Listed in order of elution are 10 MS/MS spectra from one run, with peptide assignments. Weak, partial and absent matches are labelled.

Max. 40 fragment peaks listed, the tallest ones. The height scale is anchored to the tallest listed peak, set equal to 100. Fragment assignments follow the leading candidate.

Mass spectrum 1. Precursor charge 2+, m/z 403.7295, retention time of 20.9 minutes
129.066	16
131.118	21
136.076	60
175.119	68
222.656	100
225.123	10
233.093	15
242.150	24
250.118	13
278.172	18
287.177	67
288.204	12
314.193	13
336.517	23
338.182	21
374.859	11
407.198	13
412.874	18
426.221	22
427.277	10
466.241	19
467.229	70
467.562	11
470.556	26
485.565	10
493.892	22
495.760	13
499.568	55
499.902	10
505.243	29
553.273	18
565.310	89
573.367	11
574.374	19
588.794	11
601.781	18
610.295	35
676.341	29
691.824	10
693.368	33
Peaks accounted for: 175.119 y1; 338.182 y2; 466.241 y4; 565.310 y5; 242.150 b2; 225.123 b2-NH3; 136.076 immonium Y
Possible sequences:
1) QLVAGYR (prob. 50%)
2) LQVAGYR (prob. 5%)
3) anything else (prob. 45%)
These differ by one swap of neighbours.
Precursor neutral mass: 805.444 Da

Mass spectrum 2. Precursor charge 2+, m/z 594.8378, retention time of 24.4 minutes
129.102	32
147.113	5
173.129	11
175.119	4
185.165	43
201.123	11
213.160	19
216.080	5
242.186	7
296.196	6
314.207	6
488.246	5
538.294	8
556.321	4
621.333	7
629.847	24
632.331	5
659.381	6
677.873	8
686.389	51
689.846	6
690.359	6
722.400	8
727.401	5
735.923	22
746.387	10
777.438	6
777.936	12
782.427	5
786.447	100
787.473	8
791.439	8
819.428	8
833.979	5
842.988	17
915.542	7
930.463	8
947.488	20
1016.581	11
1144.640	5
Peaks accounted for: 147.113 y1; 819.428 y7; 947.488 y8; 538.294 y9²⁺; 242.186 b2; 129.102 y1-H2O; 201.123 y2-NH3; 930.463 y8-NH3
Possible sequences:
1) LKQEIEVMAK (prob. 80%)
2) anything else (prob. 20%)
Precursor neutral mass: 1187.661 Da
Another precursor seems to contribute: VLTVINQTQKENLRK (3+), giving 213.160 b2; 314.207 b3; 659.381 y5; 787.473 y6; 915.542 y7; 1016.581 y8; 1144.640 y9

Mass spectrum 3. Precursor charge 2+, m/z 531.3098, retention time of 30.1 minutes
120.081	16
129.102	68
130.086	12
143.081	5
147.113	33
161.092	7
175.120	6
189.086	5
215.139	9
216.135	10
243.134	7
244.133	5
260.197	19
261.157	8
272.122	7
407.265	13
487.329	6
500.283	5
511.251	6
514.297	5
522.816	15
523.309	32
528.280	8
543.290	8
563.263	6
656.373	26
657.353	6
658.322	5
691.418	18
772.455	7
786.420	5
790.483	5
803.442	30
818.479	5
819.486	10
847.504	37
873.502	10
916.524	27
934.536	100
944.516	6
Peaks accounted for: no ion series assigned
Possible sequences: no confident match
Precursor neutral mass: 1060.605 Da

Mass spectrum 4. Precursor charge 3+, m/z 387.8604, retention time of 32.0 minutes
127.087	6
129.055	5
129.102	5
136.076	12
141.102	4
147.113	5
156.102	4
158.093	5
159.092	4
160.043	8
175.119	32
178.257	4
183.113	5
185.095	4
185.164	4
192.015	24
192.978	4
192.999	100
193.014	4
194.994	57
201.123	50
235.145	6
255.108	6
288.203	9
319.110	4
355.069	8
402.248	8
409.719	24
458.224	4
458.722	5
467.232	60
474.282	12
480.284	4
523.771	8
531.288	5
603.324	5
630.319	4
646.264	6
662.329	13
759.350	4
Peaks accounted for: 175.119 y1; 288.203 y2; 402.248 y3; 531.288 y4; 662.329 y5; 409.719 y6²⁺; 467.232 y7²⁺; 523.771 y8²⁺; 158.093 y1-NH3; 458.224 y7-H2O²⁺; 458.722 y7-NH3²⁺; 201.123 a2
Possible sequences:
1) DLDRMENIR (prob. 99%)
Matched intensity: 41% | Precursor neutral mass: 1160.559 Da

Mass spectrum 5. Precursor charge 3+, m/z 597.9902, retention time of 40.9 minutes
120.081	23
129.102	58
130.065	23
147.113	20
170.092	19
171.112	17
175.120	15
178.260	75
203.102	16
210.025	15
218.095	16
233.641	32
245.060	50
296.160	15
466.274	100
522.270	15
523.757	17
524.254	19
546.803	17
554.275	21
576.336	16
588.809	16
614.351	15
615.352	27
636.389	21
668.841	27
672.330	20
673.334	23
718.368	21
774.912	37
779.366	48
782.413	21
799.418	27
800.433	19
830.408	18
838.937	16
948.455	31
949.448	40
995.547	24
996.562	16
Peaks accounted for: no ion series assigned
Possible sequences: unassigned
Precursor neutral mass: 1790.949 Da

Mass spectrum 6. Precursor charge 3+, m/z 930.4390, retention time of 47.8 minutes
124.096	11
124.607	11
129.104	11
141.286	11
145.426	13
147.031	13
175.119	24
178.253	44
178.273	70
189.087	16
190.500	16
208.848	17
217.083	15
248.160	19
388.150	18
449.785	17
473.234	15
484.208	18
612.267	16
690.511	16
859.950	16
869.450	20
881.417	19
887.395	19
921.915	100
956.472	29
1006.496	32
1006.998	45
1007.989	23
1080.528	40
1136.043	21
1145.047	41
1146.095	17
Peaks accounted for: no ion series assigned
Possible sequences: unassigned
Precursor neutral mass: 2788.295 Da

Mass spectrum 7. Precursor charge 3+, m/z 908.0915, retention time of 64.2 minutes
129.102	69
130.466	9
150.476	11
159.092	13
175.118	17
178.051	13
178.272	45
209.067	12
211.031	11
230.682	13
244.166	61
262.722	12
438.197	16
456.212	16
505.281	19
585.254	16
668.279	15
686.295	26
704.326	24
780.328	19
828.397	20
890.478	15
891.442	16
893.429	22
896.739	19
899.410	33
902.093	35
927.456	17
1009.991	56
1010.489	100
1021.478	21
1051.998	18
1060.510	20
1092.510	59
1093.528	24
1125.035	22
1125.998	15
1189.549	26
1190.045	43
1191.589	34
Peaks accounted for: 244.166 y2; 505.281 y4; 780.328 y6; 893.429 y7; 1021.478 y8; 1092.510 y9; 1191.589 y10; 1009.991 y17²⁺; 1060.510 y18²⁺; 1125.035 y19²⁺; 1189.549 y20²⁺; 1051.998 b18²⁺; 129.102 y1-H2O; 456.212 b4-H2O; 585.254 b5-H2O; 686.295 b6-H2O; 902.093 precursor-H2O³⁺; 159.092 immonium W; 1010.489 y17²⁺+i; 1190.045 y20²⁺+i
Possible sequences:
1) ESKEETPGTEWEKVAQLC[Carbamidomethyl]DFNPK (prob. 99%)
Matched intensity: 66% | Precursor neutral mass: 2721.253 Da

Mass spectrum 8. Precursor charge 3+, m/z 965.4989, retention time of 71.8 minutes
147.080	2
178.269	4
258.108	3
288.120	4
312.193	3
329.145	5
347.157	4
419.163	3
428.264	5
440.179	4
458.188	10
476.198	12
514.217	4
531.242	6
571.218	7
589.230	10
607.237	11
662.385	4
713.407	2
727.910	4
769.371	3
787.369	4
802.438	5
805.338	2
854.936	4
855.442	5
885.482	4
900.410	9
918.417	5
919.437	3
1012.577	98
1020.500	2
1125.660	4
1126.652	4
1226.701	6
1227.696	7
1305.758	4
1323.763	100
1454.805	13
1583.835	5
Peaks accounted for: no ion series assigned
Possible sequences: none found
Precursor neutral mass: 2893.475 Da
Part of the spectrum fits: TSSAEMPTIPLGSAVEAIR (2+), giving 347.157 b4; 476.198 b5; 607.237 b6; 802.438 y8; 805.338 b8; 1012.577 y10; 1125.660 y11; 1323.763 y13; 1454.805 y14

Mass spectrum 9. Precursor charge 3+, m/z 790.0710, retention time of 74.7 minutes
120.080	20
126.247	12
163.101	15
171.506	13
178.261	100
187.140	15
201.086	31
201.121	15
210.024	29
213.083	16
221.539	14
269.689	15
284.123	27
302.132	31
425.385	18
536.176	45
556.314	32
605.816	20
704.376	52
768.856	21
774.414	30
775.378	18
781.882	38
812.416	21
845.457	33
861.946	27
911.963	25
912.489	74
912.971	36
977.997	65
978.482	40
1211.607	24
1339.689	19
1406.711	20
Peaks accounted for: 556.314 y5; 774.414 y7; 845.457 y8; 605.816 y11²⁺; 911.963 y17²⁺; 201.086 b2; 302.132 b3; 284.123 b3-H2O; 120.080 immonium F
Possible sequences:
1) AETLMTVTDPVHDIAFAPNLGR (prob. 90%)
Matched intensity: 25% | Precursor neutral mass: 2367.191 Da

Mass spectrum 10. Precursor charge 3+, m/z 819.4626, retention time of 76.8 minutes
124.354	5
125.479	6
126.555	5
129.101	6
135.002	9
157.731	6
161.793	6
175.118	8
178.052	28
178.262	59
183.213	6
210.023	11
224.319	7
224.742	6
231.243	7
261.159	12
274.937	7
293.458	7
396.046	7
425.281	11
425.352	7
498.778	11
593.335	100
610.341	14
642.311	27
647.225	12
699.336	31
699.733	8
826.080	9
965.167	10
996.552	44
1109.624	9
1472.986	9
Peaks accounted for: no ion series assigned
Possible sequences: unidentified
Precursor neutral mass: 2455.366 Da

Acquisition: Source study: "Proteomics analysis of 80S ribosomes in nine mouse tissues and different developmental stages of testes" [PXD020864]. The sample comes from Mus musculus. Conditions of this sample: material: kidney; time: adult; extract: 80S ribosome (monosome) proteins. The enzyme used for digestion was trypsin. Instrument: Orbitrap Fusion Lumos (fragmentation by HCD).